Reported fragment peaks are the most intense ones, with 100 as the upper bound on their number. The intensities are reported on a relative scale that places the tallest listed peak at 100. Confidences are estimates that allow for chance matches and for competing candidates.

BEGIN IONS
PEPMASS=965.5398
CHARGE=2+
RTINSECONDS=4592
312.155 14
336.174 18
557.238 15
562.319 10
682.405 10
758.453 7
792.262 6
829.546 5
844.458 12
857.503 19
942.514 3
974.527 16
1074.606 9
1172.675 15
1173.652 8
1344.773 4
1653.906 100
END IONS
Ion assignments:
- 758.453: y(6)
- 974.527: y(8)
- 1172.675: y(10)
- 1653.906: y(15)
- 312.155: PDV internal
Likeliest peptide: LYPDVAVVVTDVENLKR
Reliability: very likely, 90%
PTMs: none
Molecular formula: C87H144N22O27
Precursor mass error: +4.1 ppm
Explained intensity: 56%
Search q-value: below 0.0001
Precursor neutral mass: 1929.065 Da

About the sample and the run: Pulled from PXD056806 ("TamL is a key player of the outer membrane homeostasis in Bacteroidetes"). Organism(s): Flavobacterium johnsoniae. Digestion enzyme: trypsin. Spectra from timsTOF Pro.